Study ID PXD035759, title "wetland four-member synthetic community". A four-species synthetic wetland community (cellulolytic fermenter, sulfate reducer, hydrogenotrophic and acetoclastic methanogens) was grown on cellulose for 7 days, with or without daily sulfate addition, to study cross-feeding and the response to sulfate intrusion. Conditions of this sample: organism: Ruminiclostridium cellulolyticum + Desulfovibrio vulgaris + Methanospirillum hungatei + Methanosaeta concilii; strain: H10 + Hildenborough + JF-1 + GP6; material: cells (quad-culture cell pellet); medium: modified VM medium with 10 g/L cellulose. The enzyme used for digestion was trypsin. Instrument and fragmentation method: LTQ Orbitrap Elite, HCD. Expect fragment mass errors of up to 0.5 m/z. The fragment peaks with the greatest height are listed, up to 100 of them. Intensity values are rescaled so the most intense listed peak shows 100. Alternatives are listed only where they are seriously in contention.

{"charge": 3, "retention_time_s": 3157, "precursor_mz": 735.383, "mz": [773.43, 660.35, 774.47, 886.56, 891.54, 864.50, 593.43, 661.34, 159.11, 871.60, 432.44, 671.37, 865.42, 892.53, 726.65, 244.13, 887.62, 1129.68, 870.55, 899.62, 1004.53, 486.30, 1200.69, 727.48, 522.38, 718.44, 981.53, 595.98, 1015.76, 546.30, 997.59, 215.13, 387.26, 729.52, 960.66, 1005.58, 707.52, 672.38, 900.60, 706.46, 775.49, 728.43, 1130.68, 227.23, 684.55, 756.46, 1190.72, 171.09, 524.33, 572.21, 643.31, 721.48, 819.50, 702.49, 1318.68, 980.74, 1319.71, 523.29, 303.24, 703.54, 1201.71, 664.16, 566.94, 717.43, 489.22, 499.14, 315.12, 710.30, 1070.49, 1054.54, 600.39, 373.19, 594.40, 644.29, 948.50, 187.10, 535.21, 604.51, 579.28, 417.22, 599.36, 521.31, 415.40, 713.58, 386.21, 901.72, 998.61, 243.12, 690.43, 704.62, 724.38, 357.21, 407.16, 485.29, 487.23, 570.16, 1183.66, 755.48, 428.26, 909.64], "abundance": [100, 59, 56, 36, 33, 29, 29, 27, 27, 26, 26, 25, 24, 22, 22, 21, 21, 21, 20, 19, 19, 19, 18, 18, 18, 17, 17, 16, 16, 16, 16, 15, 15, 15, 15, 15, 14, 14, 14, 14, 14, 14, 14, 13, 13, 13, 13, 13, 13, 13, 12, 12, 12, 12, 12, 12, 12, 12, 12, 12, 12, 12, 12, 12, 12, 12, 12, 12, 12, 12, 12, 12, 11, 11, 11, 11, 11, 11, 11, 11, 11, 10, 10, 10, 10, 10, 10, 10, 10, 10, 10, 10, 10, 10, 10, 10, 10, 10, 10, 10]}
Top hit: VKDAAWGYIADQILNENGVK
P(correct): 99%
Calculated mass: 2203.1273 Da
Matched intensity: 40%
Cleavages seen: 12 of 19
From protein: Extracellular solute-binding protein family 1 (Ccel_2112, B8I424)
Organism: Ruminiclostridium cellulolyticum
Precursor neutral mass: 2203.127 Da
Matched peaks: 303.24 -> y3+; 417.22 -> y4+; 546.30 -> y5+; 660.35 -> y6+; 773.43 -> y7+; 886.56 -> y8+; 1129.68 -> y10+; 1200.69 -> y11+; 485.29 -> b5+; 671.37 -> b6+; 891.54 -> b8+; 1004.53 -> b9+; 595.98 -> b11++; 1318.68 -> b12+; 755.48 -> y7-H2O+; 756.46 -> y7-NH3+; 997.59 -> y9-NH3+; 159.11 -> W immonium; 661.34 -> y6+ iso1; 672.38 -> b6+ iso1; 774.47 -> y7+ iso1; 887.62 -> y8+ iso1; 892.53 -> b8+ iso1; 998.61 -> y9-NH3+ iso1; 1005.58 -> b9+ iso1; 1130.68 -> y10+ iso1; 1201.71 -> y11+ iso1; 1319.71 -> b12+ iso1